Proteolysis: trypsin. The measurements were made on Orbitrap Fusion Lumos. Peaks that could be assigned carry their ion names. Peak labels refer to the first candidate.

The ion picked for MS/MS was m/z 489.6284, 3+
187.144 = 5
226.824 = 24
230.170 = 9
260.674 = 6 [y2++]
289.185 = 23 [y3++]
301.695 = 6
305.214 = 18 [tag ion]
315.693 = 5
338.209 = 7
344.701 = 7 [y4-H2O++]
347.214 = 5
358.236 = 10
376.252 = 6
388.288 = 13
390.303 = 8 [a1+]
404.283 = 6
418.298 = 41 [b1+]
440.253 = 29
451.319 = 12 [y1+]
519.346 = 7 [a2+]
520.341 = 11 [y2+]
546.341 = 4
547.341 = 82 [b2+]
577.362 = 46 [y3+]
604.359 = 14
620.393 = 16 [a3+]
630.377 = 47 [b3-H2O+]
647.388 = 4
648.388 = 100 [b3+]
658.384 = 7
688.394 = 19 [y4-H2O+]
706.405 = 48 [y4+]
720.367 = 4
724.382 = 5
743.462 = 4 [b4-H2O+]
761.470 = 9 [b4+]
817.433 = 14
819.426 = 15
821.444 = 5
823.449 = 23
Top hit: [TMTpro]-LETIEGS[Dehydrated]K[TMTpro]
Match probability: 90%
Also possible: n/a
Monoisotopic mass: 1465.8637 Da
Precursor error: -0.3 ppm
Explained intensity: 70%
Backbone bonds with an ion: 7 of 7
Measured neutral mass: 1465.863 Da
Order not fixed by the main ion series: none